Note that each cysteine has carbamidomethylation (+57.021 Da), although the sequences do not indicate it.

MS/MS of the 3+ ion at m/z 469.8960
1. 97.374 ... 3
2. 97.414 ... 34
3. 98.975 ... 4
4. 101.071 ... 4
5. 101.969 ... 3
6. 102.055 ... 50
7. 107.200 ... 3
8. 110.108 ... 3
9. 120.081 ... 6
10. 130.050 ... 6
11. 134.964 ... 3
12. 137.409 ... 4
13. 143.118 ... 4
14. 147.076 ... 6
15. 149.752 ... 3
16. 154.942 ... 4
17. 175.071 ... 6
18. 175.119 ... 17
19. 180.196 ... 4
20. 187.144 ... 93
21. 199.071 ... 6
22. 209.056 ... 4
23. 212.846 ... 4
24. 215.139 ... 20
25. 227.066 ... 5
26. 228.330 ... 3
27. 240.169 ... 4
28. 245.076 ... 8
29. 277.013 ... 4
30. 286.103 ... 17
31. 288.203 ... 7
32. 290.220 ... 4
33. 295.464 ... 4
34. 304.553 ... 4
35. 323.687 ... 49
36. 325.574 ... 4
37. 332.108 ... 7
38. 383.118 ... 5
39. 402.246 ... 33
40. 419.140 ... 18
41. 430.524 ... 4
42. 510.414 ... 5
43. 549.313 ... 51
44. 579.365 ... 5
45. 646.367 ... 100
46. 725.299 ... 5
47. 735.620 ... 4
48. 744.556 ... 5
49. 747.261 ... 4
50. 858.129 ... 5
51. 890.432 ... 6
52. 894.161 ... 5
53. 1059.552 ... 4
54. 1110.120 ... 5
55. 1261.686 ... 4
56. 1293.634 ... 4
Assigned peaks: y5+ = 646.367 | a2+ = 187.144 | y4+ = 549.313 | immonium E = 102.055 | y5++ = 323.687 | y3+ = 402.246 | b2+ = 215.139 | internal-SSED = 419.140 | y1+ = 175.119 | internal-ED = 245.076 | y2+ = 288.203 | internal-SED = 332.108 | internal-SS = 175.071 | internal-SS-CO = 147.076 | immonium F = 120.081 | y7+ = 890.432 | internal-ED-H2O = 227.066
Leading candidate: TISSEDEPFNLR 99%
Modified residues: none
Calculated monoisotopic mass: 1406.6678 Da
Precursor mass error: -1.1 ppm
Bonds covered: 7 of 11
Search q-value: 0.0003
Neutral mass: 1406.666 Da
Residues whose order the peaks leave open: T1-I2, S3-E5, D6-E7

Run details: Sample origin: Glycine max. Conditions of this sample: material: seed (soy ingredient); extract: Tris-HCl urea DTT PVPP buffer, tryptic digest. Protease: trypsin. Tandem mass spectra were obtained on Q Exactive by means of HCD fragmentation.